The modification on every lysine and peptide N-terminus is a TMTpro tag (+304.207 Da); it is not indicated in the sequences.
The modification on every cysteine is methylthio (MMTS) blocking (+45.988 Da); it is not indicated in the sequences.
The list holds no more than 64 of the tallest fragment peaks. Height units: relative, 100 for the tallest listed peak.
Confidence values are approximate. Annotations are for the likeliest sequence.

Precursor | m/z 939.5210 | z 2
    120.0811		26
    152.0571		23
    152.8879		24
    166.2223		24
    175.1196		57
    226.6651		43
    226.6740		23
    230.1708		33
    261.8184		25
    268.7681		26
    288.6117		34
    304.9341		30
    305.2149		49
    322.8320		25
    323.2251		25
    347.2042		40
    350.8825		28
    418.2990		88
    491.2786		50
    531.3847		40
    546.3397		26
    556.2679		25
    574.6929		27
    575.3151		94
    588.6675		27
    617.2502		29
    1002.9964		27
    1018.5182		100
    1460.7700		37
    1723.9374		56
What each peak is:
175.1196: y1
347.2042: y3
575.3151: y5
1018.5182: y10
1460.7700: y14
418.2990: b1
531.3847: b2
305.2149: intact tag
Candidate sequences:
#1 LLLTDGAVTDVEATR, fairly confident, 85%
#2 other, doubtful, 15%
Precursor mass error: -8.3 ppm
Cleavages seen: 6 of 14
Species: Homo sapiens
Precursor neutral mass: 1877.027 Da

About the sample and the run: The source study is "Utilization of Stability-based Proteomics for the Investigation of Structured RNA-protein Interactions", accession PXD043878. The origin of the sample is Homo sapiens. Conditions of this sample: strain: LNCaP; material: nuclear lysate. The digesting enzyme was trypsin. Which instrument and fragmentation? Orbitrap Exploris 480 and HCD.